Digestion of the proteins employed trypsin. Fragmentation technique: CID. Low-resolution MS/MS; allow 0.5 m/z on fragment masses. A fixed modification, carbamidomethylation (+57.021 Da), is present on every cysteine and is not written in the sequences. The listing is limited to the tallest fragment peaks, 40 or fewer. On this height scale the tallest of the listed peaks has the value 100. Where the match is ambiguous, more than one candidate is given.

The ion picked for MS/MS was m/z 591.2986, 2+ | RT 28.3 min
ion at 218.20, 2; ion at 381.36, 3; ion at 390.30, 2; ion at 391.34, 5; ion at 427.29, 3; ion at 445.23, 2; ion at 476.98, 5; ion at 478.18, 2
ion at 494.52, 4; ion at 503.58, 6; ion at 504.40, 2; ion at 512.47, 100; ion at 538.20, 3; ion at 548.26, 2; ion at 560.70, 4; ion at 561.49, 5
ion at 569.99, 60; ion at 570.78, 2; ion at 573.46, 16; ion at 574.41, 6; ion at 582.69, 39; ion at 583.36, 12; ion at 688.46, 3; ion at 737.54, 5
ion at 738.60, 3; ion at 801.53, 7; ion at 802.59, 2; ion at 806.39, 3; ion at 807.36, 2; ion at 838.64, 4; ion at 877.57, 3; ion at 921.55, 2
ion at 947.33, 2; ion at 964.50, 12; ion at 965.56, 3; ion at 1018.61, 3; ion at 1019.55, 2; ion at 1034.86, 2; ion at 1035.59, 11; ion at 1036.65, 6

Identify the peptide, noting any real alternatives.
[+43.0058]-DANTSRIYAK
Estimated confidence: strong, 90%

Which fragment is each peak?
218.20 (y2), 381.36 (y3), 427.29 (b4-H2O), 445.23 (b4), 476.98 (y8++), 494.52 (y4), 512.47 (y9++), 582.69 (p-H2O++), 688.46 (b6), 737.54 (y6), 738.60 (y6 isotope), 801.53 (b7), 802.59 (b7 isotope), 838.64 (y7), 964.50 (b8), 965.56 (b8 isotope), 1018.61 (b9-NH3), 1019.55 (b9-NH3 isotope), 1035.59 (b9), 1036.65 (b9 isotope)

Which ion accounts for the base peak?
m/z 512.47, ion y9++, the last 9 residues (ANTSRIYAK), charge 2+.

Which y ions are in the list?
y2, y3, y4, y6, y7, y8 and y9.